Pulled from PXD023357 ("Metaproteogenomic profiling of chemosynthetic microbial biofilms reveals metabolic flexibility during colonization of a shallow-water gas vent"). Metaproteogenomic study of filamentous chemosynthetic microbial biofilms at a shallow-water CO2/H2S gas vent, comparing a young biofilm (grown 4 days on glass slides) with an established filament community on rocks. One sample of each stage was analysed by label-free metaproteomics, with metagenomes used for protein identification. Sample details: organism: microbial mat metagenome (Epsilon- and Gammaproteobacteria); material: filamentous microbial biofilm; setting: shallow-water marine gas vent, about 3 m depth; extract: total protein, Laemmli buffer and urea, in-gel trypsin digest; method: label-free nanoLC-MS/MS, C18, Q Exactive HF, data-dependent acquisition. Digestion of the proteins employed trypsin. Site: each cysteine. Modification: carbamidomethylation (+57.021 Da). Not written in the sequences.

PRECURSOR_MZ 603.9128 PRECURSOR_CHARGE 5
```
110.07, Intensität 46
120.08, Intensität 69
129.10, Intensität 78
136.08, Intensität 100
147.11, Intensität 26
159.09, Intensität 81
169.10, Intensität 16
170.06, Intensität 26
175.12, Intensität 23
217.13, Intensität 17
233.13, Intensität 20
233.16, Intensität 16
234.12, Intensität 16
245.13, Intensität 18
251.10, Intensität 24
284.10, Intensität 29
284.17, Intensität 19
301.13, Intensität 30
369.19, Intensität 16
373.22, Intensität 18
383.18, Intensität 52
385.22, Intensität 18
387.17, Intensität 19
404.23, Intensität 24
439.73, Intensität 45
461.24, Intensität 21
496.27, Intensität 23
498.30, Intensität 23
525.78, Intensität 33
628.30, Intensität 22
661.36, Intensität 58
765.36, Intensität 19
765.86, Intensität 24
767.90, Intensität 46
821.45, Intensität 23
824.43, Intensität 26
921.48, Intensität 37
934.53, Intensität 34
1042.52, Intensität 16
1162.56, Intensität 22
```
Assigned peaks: 147.11 = y1 | 284.17 = y2 | 385.22 = y3 | 498.30 = y4 | 661.36 = y5 | 824.43 = y6 | 921.48 = y7 | 461.24 = y7++ | 301.13 = b2 | 129.10 = y1-H2O | 284.10 = b2-NH3 | 217.13 = internal PF-CO | 245.13 = internal PF | 373.22 = internal PFK | 110.07 = imm(H) | 120.08 = imm(F) | 136.08 = imm(Y) | 159.09 = imm(W)
Rank 1: WNFLPFKPGLVGGHCIGVDPYYLTHK
Posterior probability: 90%
Modifications: only the fixed ones | Formula: C145H207N35O34S | Precursor error: +0.4 ppm | Matched intensity: 56% | Bond coverage: 8 of 25